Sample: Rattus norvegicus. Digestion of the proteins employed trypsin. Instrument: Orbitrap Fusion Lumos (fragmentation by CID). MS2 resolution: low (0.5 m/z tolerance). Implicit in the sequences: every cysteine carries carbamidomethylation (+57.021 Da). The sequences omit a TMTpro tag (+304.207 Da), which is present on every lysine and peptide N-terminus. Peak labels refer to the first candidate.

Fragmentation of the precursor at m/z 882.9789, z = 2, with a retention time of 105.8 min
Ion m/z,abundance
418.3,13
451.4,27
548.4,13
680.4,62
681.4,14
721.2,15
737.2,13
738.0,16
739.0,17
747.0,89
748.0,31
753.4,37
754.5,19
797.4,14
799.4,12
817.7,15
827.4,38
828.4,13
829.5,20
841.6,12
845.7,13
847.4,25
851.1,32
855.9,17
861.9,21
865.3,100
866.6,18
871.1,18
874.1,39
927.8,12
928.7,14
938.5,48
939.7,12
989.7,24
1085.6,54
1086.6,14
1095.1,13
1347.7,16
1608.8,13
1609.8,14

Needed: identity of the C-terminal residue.
It is lysine (K).

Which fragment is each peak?
ion	m/z
b1+	418.3
y1+	451.4
b2-NH3+	548.4
b3+	680.4
a4+	799.4
b4+	827.4
b4+ isotope	828.4
y4+	841.6
p-H2O++	874.1
y5+	938.5
y5+ isotope	939.7
y6+	1085.6
y6+ isotope	1086.6
y8+	1347.7

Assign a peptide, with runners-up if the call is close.
* LFDFPCTEK 0.99

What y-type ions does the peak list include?
y1, y4, y5, y6 and y8.